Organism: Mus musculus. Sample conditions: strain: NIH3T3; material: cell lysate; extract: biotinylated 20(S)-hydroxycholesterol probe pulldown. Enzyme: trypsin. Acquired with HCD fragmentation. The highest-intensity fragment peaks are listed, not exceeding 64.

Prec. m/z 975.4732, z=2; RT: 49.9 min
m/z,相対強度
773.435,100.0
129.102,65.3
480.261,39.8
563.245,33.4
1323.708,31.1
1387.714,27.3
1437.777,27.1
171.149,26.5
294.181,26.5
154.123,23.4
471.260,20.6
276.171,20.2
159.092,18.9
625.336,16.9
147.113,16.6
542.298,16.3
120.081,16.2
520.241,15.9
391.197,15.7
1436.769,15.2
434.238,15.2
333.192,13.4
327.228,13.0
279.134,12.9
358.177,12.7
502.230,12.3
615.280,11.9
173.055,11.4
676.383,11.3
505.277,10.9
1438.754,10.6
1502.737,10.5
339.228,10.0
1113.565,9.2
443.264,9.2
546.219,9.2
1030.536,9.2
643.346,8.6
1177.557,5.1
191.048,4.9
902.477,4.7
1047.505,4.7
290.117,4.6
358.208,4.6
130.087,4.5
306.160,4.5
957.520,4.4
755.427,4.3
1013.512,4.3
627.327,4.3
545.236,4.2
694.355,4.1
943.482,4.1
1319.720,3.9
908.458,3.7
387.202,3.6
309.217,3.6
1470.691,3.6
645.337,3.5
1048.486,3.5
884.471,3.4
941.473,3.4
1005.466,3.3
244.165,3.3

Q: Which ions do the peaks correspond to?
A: y1 147.113, y2 294.181, y3 480.261, y5 676.383, y6 773.435, y7 902.477, y8 1030.536, y11 1387.714, y11^2 694.355, y12 1502.737, b1 173.055, b4 563.245, b12 1470.691, y1-18 129.102, y1-17 130.087, y2-18 276.171, y7-18 884.471, y8-17 1013.512, y9-64 1113.565, y11-64 1323.708, b4-18 545.236, b4-17 546.219, prec-64^2 943.482, PLM[+15.9949] internal 358.177, FKD internal 391.197, PLM[+15.9949]QE internal 615.280, PPVWF internal 627.327, Imm-F 120.081, Imm-W 159.092

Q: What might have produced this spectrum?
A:
1) [+43.0058]-EFKDPLM[+15.9949]QEPPVWFK - 0.90

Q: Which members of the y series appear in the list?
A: y1, y2, y3, y5, y6, y7, y8, y11 and y12.